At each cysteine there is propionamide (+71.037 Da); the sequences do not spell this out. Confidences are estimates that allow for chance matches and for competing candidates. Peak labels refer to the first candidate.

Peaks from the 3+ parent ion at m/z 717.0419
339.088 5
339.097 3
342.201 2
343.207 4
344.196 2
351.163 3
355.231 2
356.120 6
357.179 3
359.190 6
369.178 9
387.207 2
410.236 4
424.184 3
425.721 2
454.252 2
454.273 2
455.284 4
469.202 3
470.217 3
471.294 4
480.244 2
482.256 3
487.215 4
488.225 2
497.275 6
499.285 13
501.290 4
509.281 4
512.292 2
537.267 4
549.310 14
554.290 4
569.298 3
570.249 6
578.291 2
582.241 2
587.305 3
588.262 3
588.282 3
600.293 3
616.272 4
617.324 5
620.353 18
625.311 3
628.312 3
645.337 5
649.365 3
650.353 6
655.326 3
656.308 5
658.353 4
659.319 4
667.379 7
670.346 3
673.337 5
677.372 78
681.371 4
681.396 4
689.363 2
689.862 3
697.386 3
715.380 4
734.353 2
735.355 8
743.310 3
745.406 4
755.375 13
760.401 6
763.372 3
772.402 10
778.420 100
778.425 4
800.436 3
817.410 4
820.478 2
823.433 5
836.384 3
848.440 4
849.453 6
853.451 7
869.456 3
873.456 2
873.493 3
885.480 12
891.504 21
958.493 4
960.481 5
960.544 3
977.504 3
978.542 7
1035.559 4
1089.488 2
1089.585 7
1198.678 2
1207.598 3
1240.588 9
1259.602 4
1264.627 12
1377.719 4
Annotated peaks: 549.310: y4, 620.353: y5, 677.372: y6, 778.420: y7, 891.504: y8, 978.542: y9, 1035.559: y10, 1207.598: y12, 1264.627: y13, 1377.719: y14, 689.363: y14 2+, 499.285: b5, 673.337: b6, 772.402: b7, 885.480: b8, 760.401: y7-H2O, 873.493: y8-H2O, 960.544: y9-H2O, 509.281: y10-H2O 2+, 817.410: y16-NH3 2+, 873.456: y17-H2O 2+, 369.178: b4-NH3, 482.256: b5-NH3, 655.326: b6-H2O, 656.308: b6-NH3, 755.375: b7-NH3, 1240.588: b13-H2O, 471.294: a5, 645.337: a6, 359.190: internal-GSLT, 387.207: internal-LCV, 689.862: y14 2+ isotope
Top candidate: GITNLCVIGGDGSLTGANLFR (0.50) / GITNLCVIGGDGSLTGANIFR (0.50)
These differ only by I and L, which have the same mass.
Neutral mass: 2148.104 Da

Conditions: Organism of origin: Homo sapiens. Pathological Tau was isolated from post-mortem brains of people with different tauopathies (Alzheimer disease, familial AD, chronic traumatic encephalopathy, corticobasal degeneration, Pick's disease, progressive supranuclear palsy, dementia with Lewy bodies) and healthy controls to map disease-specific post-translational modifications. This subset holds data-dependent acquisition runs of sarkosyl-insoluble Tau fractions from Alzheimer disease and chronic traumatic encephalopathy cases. Conditions of this sample: material: cerebral cortex; clinical group: chronic traumatic encephalopathy; extract: sarkosyl-insoluble fraction. The digesting enzyme was trypsin. Instrument = timsTOF Pro.